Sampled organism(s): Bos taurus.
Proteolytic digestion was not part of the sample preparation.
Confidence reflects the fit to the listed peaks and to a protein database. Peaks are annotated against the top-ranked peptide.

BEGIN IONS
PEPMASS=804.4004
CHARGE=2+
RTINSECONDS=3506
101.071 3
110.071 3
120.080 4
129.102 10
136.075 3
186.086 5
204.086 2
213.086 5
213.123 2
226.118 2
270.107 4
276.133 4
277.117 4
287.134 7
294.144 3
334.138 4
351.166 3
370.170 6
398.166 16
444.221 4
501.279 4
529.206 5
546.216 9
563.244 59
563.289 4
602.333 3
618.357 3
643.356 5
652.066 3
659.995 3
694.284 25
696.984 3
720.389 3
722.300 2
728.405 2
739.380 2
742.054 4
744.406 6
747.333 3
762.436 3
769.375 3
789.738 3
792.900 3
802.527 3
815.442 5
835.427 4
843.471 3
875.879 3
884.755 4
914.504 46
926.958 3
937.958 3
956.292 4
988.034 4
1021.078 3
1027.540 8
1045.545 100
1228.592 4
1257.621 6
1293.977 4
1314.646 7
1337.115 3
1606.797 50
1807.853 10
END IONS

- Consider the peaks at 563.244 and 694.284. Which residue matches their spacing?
  With a residue mass of 131.040, methionine (M) matches the gap of 131.040.

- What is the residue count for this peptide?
  15 residues.

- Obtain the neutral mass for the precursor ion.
  It comes to 1606.786 Da, via (m/z − 1.00728) × 2.

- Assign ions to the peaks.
  101.071 = immonium Q, 120.080 = immonium F, 186.086 = internal GQ, 213.086 = internal PD, 226.118 = internal PQ, 270.107 = internal PDG, 276.133 = y2-H2O, 277.117 = y2-NH3, 294.144 = y2, 334.138 = y3-NH3, 351.166 = y3, 398.166 = internal PDGQ, 444.221 = b4, 501.279 = internal PQFK, 546.216 = y5-NH3, 563.244 = y5, 563.289 = b11-NH3++, 643.356 = b6, 694.284 = y6, 744.406 = b7, 815.442 = b8, 914.504 = b9, 1027.540 = b10-H2O, 1045.545 = b10, 1257.621 = b12, 1314.646 = b13

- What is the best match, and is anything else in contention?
  APQFKATAVMPDGQF
Confidence: 99%

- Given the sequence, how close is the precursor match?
  The theoretical value, m/z 804.3980, yields a relative error of +3.0 ppm.

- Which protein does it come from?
  Peroxiredoxin-1 (PRDX1, Q5E947), residues 12 to 26; number of other genes with the same peptide: 2.